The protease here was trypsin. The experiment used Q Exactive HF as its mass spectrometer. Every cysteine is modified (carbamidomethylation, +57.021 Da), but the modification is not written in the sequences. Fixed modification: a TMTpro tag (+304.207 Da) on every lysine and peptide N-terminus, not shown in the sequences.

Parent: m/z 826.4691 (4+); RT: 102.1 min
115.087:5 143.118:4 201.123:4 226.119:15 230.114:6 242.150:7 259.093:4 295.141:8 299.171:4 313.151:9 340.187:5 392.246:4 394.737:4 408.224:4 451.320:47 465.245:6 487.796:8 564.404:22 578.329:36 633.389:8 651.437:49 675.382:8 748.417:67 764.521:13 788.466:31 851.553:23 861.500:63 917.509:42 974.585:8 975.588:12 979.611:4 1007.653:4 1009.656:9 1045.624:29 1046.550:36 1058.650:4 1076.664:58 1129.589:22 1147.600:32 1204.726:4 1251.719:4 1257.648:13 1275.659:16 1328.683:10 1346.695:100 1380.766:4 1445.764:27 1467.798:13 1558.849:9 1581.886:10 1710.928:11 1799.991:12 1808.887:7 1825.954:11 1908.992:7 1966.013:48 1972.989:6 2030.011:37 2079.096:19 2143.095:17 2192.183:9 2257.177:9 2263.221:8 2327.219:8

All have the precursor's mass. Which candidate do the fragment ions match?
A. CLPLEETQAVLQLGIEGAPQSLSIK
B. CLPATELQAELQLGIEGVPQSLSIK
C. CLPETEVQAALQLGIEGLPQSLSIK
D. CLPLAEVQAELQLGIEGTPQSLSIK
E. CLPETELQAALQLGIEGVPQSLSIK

A

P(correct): 0.99
Explained peaks:
201.123,int. SL
226.119,int. PQ
230.114,int. TQ
242.150,int. LQ
259.093,int. EE
295.141,int. PQS-H2O
299.171,int. QAV
313.151,int. PQS
340.187,int. PLE
451.320,y1
465.245,b1
564.404,y2
578.329,b2
651.437,y3
675.382,b3
764.521,y4
788.466,b4
851.553,y5
917.509,b5
979.611,y6
1046.550,b6
1058.650,y7-H2O
1076.664,y7
1129.589,b7-H2O
1147.600,b7
1204.726,y9
1257.648,b8-H2O
1275.659,b8
1328.683,b9-H2O
1346.695,b9
1445.764,b10
1558.849,b11
1799.991,b13
Another precursor seems to contribute: SLQDIIAILGM(ox)DELSEEDKLTVSR (4+), giving b3 633.389, b4 748.417, b5 861.500, b6 974.585, y6 1007.653, b7 1045.624, y8 1251.719, y9 1380.766, y10 1467.798